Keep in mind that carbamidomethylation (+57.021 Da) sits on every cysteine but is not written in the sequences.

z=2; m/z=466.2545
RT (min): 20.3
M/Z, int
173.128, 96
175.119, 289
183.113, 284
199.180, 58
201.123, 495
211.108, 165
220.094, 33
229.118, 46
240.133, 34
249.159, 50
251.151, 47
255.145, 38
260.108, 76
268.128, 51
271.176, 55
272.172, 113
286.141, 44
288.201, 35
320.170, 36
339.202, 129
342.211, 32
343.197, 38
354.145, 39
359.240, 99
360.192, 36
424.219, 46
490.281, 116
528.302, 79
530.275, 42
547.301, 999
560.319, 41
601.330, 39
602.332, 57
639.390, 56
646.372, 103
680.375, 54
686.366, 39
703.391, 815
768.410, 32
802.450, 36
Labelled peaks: 175.119 y1+ | 288.201 y2+ | 359.240 y3+ | 490.281 y4+ | 547.301 y5+ | 646.372 y6+ | 703.391 y7+ | 802.450 y8+ | 229.118 b2+ | 286.141 b3+ | 271.176 y2-NH3+ | 342.211 y3-NH3+ | 530.275 y5-NH3+ | 686.366 y7-NH3+ | 211.108 b2-H2O+ | 268.128 b3-H2O+ | 424.219 b5-H2O+ | 201.123 a2+ | 260.108 int(GMA)
Shortlist:
* EVGVGMALR [99%]
PTMs: none
Chemical formula: C39H70N12O12S
Monoisotopic mass: 930.4957 Da
Mass error: -1.3 ppm
Bond coverage: 8 of 8
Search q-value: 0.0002
Order not shown by the fragments: none

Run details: Taxonomy: Mustela nigripes. The sample: material: semen (pooled by diet group); method: C18 nanoLC 60 min, Orbitrap Exploris 480, data-dependent acquisition. The proteins underwent trypsin digestion.